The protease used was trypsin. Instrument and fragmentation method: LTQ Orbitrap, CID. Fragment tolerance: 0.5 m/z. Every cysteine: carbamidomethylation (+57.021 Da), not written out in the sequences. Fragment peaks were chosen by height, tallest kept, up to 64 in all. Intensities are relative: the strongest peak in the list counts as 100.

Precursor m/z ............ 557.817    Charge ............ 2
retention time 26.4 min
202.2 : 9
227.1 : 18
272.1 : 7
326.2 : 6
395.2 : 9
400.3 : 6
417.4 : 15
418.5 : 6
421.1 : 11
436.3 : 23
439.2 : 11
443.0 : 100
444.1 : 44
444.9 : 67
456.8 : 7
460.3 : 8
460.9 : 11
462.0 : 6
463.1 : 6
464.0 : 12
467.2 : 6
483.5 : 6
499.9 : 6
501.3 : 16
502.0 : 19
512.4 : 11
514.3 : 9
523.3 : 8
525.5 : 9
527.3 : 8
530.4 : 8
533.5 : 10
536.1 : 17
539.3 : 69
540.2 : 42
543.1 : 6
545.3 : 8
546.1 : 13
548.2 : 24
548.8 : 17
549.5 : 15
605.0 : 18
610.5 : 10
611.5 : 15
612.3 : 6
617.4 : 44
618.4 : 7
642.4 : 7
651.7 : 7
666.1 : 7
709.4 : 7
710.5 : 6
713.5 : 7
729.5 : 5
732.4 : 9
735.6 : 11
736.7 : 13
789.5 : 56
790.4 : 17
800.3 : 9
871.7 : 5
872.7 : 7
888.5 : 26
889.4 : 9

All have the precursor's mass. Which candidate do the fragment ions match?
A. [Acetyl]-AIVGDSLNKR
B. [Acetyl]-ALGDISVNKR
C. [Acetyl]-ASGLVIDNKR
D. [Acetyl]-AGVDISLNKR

A. Compare the matched b and y ions: 11 for A, 6 for B, 2 for C and 4 for D.

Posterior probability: 99%
Peak labels: 227.1 b2, 326.2 b3, 395.2 y7++, 400.3 y3-NH3, 417.4 y3, 444.9 y8++, 501.3 y9++, 512.4 y4-H2O, 530.4 y4, 548.8 parent-H2O++, 617.4 y5, 618.4 y5 M+1, 732.4 y6, 789.5 y7, 790.4 y7 M+1, 888.5 y8, 889.4 y8 M+1